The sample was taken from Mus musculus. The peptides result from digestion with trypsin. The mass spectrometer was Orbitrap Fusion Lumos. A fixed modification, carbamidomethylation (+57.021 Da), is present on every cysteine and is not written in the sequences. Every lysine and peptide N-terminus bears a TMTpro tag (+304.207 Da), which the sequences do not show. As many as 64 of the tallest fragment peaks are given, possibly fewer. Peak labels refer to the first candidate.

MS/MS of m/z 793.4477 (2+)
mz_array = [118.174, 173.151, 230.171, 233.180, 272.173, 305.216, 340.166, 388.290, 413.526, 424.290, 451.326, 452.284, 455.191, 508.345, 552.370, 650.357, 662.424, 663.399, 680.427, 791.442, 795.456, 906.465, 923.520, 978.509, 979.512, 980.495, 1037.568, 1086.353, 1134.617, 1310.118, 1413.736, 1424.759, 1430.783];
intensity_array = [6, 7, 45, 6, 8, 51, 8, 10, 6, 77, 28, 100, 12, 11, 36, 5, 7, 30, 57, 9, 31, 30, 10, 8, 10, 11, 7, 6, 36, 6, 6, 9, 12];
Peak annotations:
- 451.326: y1 +K
- 552.370: y2 +T
- 680.427: y3 +Q
- 795.456: y4 +D
- 791.442: b4
- 906.465: b5 +D
- 662.424: y3-H2O
- 663.399: y3-NH3
- 650.357: a3
- 305.216: intact tag
First choice: NCVLDQTK 0.95
PTMs: only the fixed ones
Mass error: +1.1 ppm
Share of listed intensity explained: 41%
Backbone bonds with an ion: 4 of 7
Precursor neutral mass: 1584.881 Da
Order not shown by the fragments: N1-L4